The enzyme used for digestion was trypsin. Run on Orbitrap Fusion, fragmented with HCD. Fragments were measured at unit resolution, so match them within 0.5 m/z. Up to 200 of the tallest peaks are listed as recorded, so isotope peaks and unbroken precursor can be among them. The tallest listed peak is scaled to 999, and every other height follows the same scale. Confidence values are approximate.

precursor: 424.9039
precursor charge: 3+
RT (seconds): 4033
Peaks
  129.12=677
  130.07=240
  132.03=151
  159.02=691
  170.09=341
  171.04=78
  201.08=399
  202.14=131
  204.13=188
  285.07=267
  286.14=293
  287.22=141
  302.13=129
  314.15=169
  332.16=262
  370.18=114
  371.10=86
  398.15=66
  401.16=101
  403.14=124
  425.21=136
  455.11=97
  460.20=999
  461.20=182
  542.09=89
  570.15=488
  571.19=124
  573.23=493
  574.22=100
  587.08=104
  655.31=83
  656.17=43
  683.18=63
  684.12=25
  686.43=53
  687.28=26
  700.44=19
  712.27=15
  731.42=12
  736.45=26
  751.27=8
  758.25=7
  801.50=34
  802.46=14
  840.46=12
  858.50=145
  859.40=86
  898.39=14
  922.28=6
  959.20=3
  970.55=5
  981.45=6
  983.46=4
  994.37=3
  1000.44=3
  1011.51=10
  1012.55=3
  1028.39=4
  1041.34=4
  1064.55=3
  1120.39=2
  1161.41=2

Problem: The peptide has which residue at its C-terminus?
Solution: Lysine [K].

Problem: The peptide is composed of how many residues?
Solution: It has 12 residues.

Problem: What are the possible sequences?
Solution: WDLGDILGAKGK
P(correct): 0.99

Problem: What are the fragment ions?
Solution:
129.12: y1-H2O
159.02: immonium W
204.13: y2
302.13: b2
314.15: y3-H2O
332.16: y3
401.16: y8++
403.14: y4
460.20: y5
461.20: y5 isotope
573.23: y6
574.22: y6 isotope
587.08: b5
686.43: y7
687.28: y7 isotope
801.50: y8
802.46: y8 isotope
858.50: y9
859.40: y9 isotope

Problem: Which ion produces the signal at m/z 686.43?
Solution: Ion: y7. m/z: 686.43. Corresponds to the last 7 residues (ILGAKGK), charge 1+.

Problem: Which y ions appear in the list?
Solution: y2, y3, y4, y5, y6, y7, y8 and y9.

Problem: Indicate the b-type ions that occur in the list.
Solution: b2 and b5.